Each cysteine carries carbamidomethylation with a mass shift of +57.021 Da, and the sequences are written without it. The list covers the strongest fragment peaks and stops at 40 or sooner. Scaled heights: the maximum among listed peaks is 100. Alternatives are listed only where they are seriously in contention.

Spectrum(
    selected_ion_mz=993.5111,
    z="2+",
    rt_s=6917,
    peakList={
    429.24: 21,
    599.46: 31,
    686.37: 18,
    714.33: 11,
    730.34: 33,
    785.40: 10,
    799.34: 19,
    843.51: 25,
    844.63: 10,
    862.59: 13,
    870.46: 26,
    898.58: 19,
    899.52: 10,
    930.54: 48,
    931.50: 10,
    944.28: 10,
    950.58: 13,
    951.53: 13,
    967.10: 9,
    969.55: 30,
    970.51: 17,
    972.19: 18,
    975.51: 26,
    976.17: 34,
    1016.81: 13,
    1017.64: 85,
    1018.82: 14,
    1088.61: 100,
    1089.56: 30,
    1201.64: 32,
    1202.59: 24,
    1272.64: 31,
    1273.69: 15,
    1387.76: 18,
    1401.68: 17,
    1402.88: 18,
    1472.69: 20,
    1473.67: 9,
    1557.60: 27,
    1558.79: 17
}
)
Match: VPSTEAEALASSLMGLFEK(+6)
Posterior probability: 99%
Close rivals: nothing close
Elemental formula: C81[13C]6H142N20O30S
Monoisotopic mass: 1985.0123 Da
Bonds covered: 12 of 18
Protein match: Rab GDP dissociation inhibitor beta (Gdi2, Q61598)
Location: 119-137
Stretches of unproven order: P2-E5, G15-L16, F17-K19
Matched peaks: y3 = 429.24, y5 = 599.46, a7 = 686.37, b7 = 714.33, y6 = 730.34, b8 = 785.40, y7 = 843.51, y7 iso1 = 844.63, a9 = 870.46, b9 = 898.58, b9 iso1 = 899.52, y8 = 930.54, y8 iso1 = 931.50, y18(2+) = 944.28, b10 = 969.55, b10 iso1 = 970.51, y9 = 1017.64, y9 iso1 = 1018.82, y10 = 1088.61, y10 iso1 = 1089.56, y11 = 1201.64, y11 iso1 = 1202.59, y12 = 1272.64, y12 iso1 = 1273.69, b14 = 1387.76, y13 = 1401.68, y14 = 1472.69, y14 iso1 = 1473.67, b16 = 1557.60, b16 iso1 = 1558.79

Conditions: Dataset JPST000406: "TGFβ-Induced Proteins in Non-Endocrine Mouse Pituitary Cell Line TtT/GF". Source organism: Mus musculus. The study asks which proteins are induced by TGFβ in the mouse pituitary cell line TtT/GF, which has folliculostellate and pericyte-like properties. SILAC was used: vehicle-treated cells in light medium were mixed with heavy-labelled cells treated with TGFβ or with the TGFβ receptor I inhibitor SB431542, in three experiments, with fractionated samples measured twice. The sample: strain: TtT/GF; material: cultured cells; silac mix: vehicle (light) and TGFβ (heavy); fraction: fraction 3. Peptides were produced with trypsin as the protease. The instrument used was LTQ Orbitrap. Low-resolution MS/MS; allow 0.5 m/z on fragment masses.